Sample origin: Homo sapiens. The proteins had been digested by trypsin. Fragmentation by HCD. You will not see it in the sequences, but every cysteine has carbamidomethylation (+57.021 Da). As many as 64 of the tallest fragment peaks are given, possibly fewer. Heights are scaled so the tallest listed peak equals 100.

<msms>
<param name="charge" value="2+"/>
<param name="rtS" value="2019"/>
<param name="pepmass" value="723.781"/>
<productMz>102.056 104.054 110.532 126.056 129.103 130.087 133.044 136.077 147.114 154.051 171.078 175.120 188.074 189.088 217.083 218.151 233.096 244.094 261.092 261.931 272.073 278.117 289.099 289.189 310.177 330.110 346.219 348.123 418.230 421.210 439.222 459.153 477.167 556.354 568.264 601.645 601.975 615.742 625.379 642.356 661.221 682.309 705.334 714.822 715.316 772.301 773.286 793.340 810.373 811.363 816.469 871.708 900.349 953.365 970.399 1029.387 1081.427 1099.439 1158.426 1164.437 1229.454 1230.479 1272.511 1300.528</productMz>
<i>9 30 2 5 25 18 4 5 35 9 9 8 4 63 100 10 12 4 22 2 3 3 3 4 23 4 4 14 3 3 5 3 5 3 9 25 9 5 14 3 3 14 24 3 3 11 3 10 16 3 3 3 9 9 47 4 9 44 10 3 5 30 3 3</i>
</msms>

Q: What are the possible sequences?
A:
1) SEMECQNQ[Deamidated]EYK - fairly confident

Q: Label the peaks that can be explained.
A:
147.114,y(1) +K
310.177,y(2) +Y
439.222,y(3) +E
568.264,y(4) +Q[Deamidated]
682.309,y(5) +N
810.373,y(6) +Q
970.399,y(7) +C
1099.439,y(8) +E
1230.479,y(9) +M
615.742,y(9)²⁺
217.083,b(2) +SE
348.123,b(3) +M
477.167,b(4) +E
129.103,y(1)-H2O
130.087,y(1)-NH3
421.210,y(3)-H2O
793.340,y(6)-NH3
953.365,y(7)-NH3
1081.427,y(8)-H2O
330.110,b(3)-H2O
459.153,b(4)-H2O
189.088,a(2)
233.096,int EM-CO
244.094,int NQ[Deamidated]
261.092,int EM
289.099,int CQ
102.056,E immonium
104.054,M immonium
133.044,C(cam) immonium
136.077,Y immonium

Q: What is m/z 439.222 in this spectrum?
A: The peak at m/z 439.222 is the ion y(3), which here means the last 3 residues (EYK), charge 1+.

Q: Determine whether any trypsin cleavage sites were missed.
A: None present.